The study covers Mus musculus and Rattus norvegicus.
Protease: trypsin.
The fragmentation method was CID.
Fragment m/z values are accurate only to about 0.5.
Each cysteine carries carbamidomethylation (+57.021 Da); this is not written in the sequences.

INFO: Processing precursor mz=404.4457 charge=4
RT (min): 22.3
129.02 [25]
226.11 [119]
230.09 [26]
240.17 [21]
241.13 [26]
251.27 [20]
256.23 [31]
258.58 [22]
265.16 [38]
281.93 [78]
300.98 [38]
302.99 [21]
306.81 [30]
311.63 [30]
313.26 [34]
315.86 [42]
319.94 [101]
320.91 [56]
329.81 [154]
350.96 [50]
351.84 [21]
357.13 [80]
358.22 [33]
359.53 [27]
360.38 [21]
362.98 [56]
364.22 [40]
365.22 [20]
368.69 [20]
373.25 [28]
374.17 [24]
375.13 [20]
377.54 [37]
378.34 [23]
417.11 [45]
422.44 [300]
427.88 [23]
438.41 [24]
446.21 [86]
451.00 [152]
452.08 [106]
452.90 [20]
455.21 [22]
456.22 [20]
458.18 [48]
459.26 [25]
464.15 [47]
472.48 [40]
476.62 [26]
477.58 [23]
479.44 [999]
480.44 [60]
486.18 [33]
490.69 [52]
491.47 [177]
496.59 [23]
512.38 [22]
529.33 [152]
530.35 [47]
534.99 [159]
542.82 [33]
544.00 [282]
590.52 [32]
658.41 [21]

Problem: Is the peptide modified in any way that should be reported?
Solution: No modification to report.

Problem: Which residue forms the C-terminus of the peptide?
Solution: It is arginine (R).

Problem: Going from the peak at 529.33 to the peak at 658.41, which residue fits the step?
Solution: The gap is 129.08, which matches glutamate (E), residue mass 129.04.

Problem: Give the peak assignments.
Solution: 422.44: y6 2+, 451.00: y7 2+, 479.44: y8 2+, 319.94: y8 3+, 544.00: y9 2+, 226.11: b2, 313.26: b3, 529.33: b5, 658.41: b6, 329.81: b6 2+, 534.99: y9-H2O 2+, 530.35: b5 isotope

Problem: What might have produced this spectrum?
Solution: KPSSEEGGPDRNWR 0.99

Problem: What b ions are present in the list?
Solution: b2, b3, b5 and b6.

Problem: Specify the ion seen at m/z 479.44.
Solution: Peak at m/z 479.44, assigned y8 2+: the last 8 residues (GGPDRNWR), charge 2+.

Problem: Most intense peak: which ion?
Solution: Peak at m/z 479.44, assigned y8 2+: the last 8 residues (GGPDRNWR), charge 2+.

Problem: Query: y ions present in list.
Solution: y6, y7, y8 and y9.